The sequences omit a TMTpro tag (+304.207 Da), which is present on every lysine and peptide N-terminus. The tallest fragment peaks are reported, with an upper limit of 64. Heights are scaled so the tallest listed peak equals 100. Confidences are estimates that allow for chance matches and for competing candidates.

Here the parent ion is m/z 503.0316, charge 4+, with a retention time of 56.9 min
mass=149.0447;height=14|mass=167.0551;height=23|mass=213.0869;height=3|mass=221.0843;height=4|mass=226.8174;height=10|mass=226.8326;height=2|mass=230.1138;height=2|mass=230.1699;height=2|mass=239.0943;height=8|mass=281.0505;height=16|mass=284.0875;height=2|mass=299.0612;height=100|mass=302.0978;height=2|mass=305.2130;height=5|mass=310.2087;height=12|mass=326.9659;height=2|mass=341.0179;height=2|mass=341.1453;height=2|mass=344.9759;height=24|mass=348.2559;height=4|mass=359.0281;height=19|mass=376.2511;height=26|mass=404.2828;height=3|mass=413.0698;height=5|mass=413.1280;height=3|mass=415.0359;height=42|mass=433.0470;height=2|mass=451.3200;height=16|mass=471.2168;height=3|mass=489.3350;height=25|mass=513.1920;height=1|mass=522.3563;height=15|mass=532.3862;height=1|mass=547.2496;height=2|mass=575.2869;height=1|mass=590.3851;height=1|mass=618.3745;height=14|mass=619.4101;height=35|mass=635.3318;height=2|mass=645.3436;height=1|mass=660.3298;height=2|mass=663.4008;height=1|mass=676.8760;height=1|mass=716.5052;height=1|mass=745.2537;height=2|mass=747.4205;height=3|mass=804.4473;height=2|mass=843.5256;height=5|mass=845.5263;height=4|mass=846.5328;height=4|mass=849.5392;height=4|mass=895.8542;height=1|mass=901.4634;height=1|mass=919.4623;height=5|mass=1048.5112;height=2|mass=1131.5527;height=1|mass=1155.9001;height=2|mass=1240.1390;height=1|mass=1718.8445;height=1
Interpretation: AIEEGDETQLPAK (prob. 0.99)
Modifications: only the fixed ones
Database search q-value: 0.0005
Observed mass: 2008.097 Da
Peak labels: 451.3200 (y(1)), 522.3563 (y(2)), 619.4101 (y(3)), 310.2087 (y(3)(2+)), 376.2511 (b(1)), 489.3350 (b(2)), 618.3745 (b(3)), 747.4205 (b(4)), 804.4473 (b(5)), 919.4623 (b(6)), 1048.5112 (b(7)), 843.5256 (y(5)-NH3), 901.4634 (b(6)-H2O), 1131.5527 (b(8)-H2O), 348.2559 (a(1)), 590.3851 (a(3)), 284.0875 (internal EGD-H2O), 302.0978 (internal EGD), 305.2130 (cleaved tag)

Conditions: The material is from Bdellovibrio bacteriovorus HD100. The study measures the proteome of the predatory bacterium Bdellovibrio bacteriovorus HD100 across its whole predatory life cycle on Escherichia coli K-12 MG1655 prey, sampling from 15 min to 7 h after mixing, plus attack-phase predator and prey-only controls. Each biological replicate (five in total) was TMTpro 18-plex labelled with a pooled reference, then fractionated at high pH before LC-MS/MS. The protein sample was treated with trypsin for digestion. Recorded on Orbitrap Fusion Lumos.